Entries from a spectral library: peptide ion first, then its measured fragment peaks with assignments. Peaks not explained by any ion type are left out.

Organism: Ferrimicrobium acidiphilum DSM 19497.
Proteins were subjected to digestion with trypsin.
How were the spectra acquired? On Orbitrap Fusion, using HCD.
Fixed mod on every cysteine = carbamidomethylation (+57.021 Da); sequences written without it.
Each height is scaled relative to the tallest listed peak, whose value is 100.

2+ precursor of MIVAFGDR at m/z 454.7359
    104.053 = 9 <imm M>
    120.081 = 7 <imm F>
    143.118 = 3 <internal VA-CO>
    171.112 = 4 <internal VA>
    175.119 = 9 <y1+>
    217.137 = 81 <a2+>
    245.132 = 29 <b2+>
    330.141 = 2 <y3-NH3+>
    344.200 = 6 <b3+>
    347.167 = 7 <y3+>
    477.207 = 3 <y4-NH3+>
    494.236 = 20 <y4+>
    565.273 = 46 <y5+>
    647.316 = 2 <y6-NH3+>
    664.341 = 100 <y6+>
    777.424 = 13 <y7+>
Confidence: 0.99

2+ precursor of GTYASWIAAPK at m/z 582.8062
    129.102 = 19 <y1-H2O+>
    136.075 = 91 <imm Y>
    147.113 = 39 <y1+>
    159.092 = 25 <imm W>
    244.166 = 45 <y2+>
    304.129 = 51 <b3-H2O+>
    315.205 = 22 <y3+>
    386.241 = 21 <y4+>
    685.395 = 23 <y6+>
    772.436 = 100 <y7+>
    843.471 = 69 <y8+>
    1006.541 = 30 <y9+>
Confidence: 0.99

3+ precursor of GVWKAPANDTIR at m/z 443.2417
    129.102 = 100 <a2+>
    157.097 = 15 <b2+>
    159.091 = 24 <imm W>
    175.118 = 7 <y1+>
    288.203 = 10 <y2+>
    315.181 = 19 <a3+>
    386.219 = 19 <internal WKA>
    389.251 = 20 <y3+>
    393.709 = 12 <y7++>
    429.226 = 5 <y8++>
    493.275 = 12 <y9++>
    504.279 = 26 <y4+>
    542.307 = 13 <b5+>
    586.315 = 15 <y10++>
    618.322 = 22 <y5+>
    689.361 = 8 <y6+>
    710.400 = 7 <b7+>
    769.386 = 9 <y7-NH3+>
    786.411 = 73 <y7+>
    840.424 = 15 <y8-NH3+>
    857.448 = 74 <y8+>
Confidence: 0.99